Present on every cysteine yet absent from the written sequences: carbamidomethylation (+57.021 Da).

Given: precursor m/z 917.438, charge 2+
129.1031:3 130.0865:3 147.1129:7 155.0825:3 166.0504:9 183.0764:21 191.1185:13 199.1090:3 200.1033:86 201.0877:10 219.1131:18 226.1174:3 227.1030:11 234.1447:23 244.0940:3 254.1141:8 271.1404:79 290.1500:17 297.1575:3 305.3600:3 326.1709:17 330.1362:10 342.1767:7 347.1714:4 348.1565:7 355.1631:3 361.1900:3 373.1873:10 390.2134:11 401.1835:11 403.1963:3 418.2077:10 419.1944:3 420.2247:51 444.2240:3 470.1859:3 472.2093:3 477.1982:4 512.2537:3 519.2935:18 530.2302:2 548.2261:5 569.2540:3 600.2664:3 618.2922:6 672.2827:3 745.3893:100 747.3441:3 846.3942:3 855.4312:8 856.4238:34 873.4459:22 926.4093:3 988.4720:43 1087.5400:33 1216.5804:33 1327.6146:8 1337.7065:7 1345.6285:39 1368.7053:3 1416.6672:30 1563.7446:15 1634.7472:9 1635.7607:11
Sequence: AQAFAEEVDQPEVWSK
Conf.: high, 99%
Other contenders: none
Modified residues: none; Species: Verticillium dahliae; Precursor neutral mass: 1832.861 Da
Peak assignments:
745.3893	y6+
200.1033	b2+
271.1404	b3+
420.2247	y3+
988.4720	y8+
1345.6285	y11+
856.4238	y7-NH3+
1087.5400	y9+
1216.5804	y10+
1416.6672	y12+
234.1447	y2+
873.4459	y7+
183.0764	b2-NH3+
219.1131	AF internal
519.2935	y4+
326.1709	PEV internal
290.1500	AFA internal
1563.7446	y13+
191.1185	AF-CO internal
227.1030	PE internal
390.2134	a4+
401.1835	b4-NH3+
373.1873	VWS internal
201.0877	AE internal
418.2077	b4+
855.4312	y7-H2O+
254.1141	b3-NH3+
1327.6146	y11-H2O+
147.1129	y1+
348.1565	FAE internal
618.2922	b6+
477.1982	FAEE internal
347.1714	QAF internal
419.1944	AFAE internal
226.1174	QP internal
130.0865	y1-NH3+
512.2537	PEVW internal
244.0940	DQ internal
129.1031	y1-H2O+
355.1631	QPE internal
846.3942	b8+
470.1859	DQPE internal
403.1963	y3-NH3+
199.1090	PE-CO internal

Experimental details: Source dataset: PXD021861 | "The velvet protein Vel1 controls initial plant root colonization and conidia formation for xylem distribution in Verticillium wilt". Taxonomy: Verticillium dahliae JR2. Digestion of the proteins employed trypsin. The spectra were recorded on Q Exactive HF. Charge deconvolution was applied to those fragments whose charge was readable.